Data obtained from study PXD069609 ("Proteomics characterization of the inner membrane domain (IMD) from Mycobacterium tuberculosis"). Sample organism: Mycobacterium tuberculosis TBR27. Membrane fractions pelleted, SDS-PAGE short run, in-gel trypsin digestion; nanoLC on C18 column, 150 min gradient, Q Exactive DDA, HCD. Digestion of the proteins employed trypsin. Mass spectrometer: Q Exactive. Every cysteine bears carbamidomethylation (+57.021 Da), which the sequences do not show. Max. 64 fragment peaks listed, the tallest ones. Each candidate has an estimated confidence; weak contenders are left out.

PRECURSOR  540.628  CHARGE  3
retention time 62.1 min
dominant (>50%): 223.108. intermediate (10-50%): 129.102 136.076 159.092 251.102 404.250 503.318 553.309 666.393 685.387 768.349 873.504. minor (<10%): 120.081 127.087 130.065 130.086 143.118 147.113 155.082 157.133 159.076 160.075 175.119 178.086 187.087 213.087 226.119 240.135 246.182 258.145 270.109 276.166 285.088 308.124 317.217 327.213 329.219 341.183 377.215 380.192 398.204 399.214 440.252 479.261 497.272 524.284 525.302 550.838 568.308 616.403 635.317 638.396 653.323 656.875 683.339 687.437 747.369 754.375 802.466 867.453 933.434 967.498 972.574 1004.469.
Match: SYGPDKVADAIVSAVK, 0.99
Mods: none
Monoisotopic mass: 1618.8566 Da
Bond coverage: 13 of 15
Protein match: Probable oxidoreductase EphD (ephD, P9WGS3)
Position in protein: 542-557
Species: Mycobacterium tuberculosis
Ion assignments:
| m/z | ion |
|---|---|
| 127.087 | GP-28 internal |
| 129.102 | y1-18 |
| 130.086 | y1-17 |
| 136.076 | Imm-Y |
| 147.113 | y1 |
| 155.082 | GP internal |
| 159.076 | SA internal |
| 213.087 | PD internal |
| 223.108 | a2 |
| 240.135 | VSA-18 internal |
| 246.182 | y2 |
| 251.102 | b2 |
| 258.145 | VSA internal |
| 270.109 | GPD internal |
| 308.124 | b3 |
| 317.217 | y3 |
| 341.183 | PDK internal |
| 398.204 | GPDK internal |
| 399.214 | GPDK internal isotope |
| 404.250 | y4 |
| 440.252 | PDKV internal |
| 503.318 | y5 |
| 550.838 | y11^2 |
| 616.403 | y6 |
| 656.875 | y13^2 |
| 685.387 | y14^2 |
| 687.437 | y7 |
| 747.369 | b7 |
| 802.466 | y8 |
| 873.504 | y9 |
| 933.434 | b9 |
| 972.574 | y10 |
| 1004.469 | b10 |